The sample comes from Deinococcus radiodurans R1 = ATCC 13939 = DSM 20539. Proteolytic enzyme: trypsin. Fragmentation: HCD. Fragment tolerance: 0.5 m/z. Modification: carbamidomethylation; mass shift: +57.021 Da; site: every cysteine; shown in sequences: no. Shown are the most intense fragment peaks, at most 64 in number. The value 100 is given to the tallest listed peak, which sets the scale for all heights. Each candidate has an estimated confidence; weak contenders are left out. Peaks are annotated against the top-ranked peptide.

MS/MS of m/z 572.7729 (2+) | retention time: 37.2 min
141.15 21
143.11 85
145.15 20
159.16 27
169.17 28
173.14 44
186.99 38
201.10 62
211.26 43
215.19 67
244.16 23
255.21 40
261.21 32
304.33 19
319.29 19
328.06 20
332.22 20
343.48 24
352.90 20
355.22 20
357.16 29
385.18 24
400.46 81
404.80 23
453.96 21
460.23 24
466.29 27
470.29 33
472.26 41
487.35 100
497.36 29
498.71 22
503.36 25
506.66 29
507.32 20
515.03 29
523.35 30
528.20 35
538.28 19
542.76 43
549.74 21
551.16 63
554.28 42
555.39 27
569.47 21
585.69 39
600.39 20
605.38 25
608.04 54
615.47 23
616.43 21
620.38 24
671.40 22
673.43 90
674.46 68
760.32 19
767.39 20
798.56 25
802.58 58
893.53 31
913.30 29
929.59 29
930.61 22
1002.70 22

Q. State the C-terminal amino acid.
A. Residue: arginine (R).

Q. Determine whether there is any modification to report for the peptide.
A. No, none to report.

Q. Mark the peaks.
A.
y3 +PQR: 400.46
y4 +S: 487.35
y5 +W: 673.43
y6 +E: 802.58
y7++ +E: 466.29
b2 +AA: 143.11
b5 +AEE: 472.26
W immonium: 159.16

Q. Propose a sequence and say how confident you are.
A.
  AAAEEWSPQR (99%)

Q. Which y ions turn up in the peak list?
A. y3, y4, y5, y6 and y7.

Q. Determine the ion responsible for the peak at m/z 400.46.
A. The peak at m/z 400.46 is y3: the last 3 residues (PQR), charge 1+.

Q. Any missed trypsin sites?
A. None present.